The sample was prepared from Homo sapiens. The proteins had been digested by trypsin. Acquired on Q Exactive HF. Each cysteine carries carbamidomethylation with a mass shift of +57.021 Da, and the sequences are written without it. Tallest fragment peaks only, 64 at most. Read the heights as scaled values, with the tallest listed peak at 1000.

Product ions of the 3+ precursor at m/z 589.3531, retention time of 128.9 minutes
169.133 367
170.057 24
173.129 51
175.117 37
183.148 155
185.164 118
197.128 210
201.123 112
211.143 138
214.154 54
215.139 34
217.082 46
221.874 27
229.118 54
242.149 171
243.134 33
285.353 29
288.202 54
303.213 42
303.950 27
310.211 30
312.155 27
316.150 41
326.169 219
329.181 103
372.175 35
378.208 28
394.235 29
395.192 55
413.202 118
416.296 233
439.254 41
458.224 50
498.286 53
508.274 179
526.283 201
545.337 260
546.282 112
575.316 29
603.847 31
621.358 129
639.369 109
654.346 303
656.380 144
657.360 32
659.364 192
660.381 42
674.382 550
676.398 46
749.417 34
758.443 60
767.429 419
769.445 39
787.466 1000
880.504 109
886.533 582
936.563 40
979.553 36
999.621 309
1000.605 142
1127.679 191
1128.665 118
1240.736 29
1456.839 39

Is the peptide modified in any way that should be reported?
No reportable modification.

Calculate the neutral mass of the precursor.
It comes to 1765.037 Da, via (m/z − 1.00728) × 3.

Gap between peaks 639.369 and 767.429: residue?
The gap comes to 128.060. The residue that fits is glutamine (Q), residue mass 128.059.

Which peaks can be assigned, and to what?
787.466: y6, 886.533: y7, 674.382: y5, 767.429: b7, 169.133: int PV-CO, 999.621: y8, 654.346: int PVESIQ, 545.337: y4, 416.296: y3, 326.169: int PVE, 197.128: int PV, 526.283: b5, 1127.679: y9, 508.274: b5-H2O, 242.149: int IQ, 183.148: a2, 211.143: b2, 621.358: b6-H2O, 413.202: int PVES, 201.123: int SI, 639.369: b6, 880.504: b8, 329.181: y5-NH3++, 214.154: int IQ-CO, 229.118: int VE, 173.129: int SI-CO, 458.224: int ESIQ, 217.082: int ES, 303.213: y2, 316.150: int VES, 439.254: b4, 769.445: y6-H2O, 1456.839: y12, 372.175: int LEE, 749.417: b7-H2O, 215.139: int LE-CO, 243.134: int LE, 657.360: y5-NH3, 310.211: b3, 394.235: y6++

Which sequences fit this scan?
LPVESIQIVLEELRK
Chance of being right: 98%
Alternative assignments: n/a

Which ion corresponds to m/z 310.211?
m/z 310.211 is due to b3, that is, the first 3 residues (LPV), charge 1+.

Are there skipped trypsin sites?
The missed-cleavage count is 1, with no cut after R14.

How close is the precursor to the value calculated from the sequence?
Error +1.4 ppm vs. calculated m/z 589.3523.